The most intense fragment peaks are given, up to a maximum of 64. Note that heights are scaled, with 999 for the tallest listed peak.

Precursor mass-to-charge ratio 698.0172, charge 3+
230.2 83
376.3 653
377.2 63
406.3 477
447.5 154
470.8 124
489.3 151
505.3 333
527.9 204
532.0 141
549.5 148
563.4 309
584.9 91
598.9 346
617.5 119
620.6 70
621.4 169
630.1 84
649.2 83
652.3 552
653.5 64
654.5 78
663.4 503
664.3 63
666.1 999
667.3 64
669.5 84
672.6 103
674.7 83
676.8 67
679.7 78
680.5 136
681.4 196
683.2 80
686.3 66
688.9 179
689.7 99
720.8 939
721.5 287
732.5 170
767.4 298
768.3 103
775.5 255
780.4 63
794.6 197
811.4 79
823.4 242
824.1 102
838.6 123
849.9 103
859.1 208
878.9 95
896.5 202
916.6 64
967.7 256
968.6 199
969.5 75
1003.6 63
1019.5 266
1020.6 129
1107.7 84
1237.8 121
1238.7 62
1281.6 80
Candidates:
1. [TMT6plex]-RYFDENAAEDFEK[TMT6plex] - 99%
Formula: C88[13C]8H140N20[15N]2O30
Calculated mass: 2091.0315 Da
Matched intensity: 50%
Bonds covered: 10 of 12
Precursor neutral mass: 2091.030 Da
Order not shown by the fragments: R1-Y2, F3-D4
Peak annotations: {"376.3": "y1", "377.2": "y1 isotope", "406.3": "b4^2", "470.8": "b5^2", "505.3": "y2", "527.9": "b6^2", "549.5": "b2", "563.4": "b7^2", "598.9": "b8^2", "652.3": "y3", "653.5": "y3 isotope", "654.5": "b9-H2O^2", "663.4": "b9^2", "720.8": "b10^2", "767.4": "y4", "768.3": "y4 isotope", "794.6": "b11^2", "811.4": "b4", "849.9": "b12-H2O^2", "859.1": "b12^2", "896.5": "y5", "1281.6": "y9"}

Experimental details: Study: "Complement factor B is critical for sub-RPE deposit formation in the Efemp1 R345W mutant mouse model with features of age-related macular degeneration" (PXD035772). The origin of the sample is Mus musculus. The protease used was trypsin. Acquisition details: instrument Orbitrap Fusion Lumos, fragmentation CID. Fragments were measured at unit resolution, so match them within 0.5 m/z.